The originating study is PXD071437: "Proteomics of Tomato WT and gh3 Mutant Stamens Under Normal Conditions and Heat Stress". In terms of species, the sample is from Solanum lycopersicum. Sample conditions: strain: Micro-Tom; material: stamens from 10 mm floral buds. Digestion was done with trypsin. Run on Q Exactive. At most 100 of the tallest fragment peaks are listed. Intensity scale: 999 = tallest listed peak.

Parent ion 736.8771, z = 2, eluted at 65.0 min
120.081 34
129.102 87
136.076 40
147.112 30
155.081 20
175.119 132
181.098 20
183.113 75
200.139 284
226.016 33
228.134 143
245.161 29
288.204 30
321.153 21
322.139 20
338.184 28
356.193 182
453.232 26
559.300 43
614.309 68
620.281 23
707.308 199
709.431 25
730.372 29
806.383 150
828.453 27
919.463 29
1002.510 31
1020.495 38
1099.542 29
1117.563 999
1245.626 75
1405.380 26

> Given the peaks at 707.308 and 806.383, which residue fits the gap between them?
Difference 99.075, in line with valine (V) (residue mass 99.068).

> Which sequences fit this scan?
1) NLQPTIVSGSWDR [99%]

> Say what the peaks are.
175.119 -> y1 | 200.139 -> a2 | 228.134 -> b2 | 338.184 -> b3-H2O | 356.193 -> b3 | 614.309 -> y11-H2O 2+ | 620.281 -> y5 | 707.308 -> y6 | 806.383 -> y7 | 919.463 -> y8 | 1002.510 -> y9-H2O | 1020.495 -> y9 | 1099.542 -> y10-H2O | 1117.563 -> y10 | 1245.626 -> y11

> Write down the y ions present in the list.
y1, y5, y6, y7, y8, y9, y10 and y11.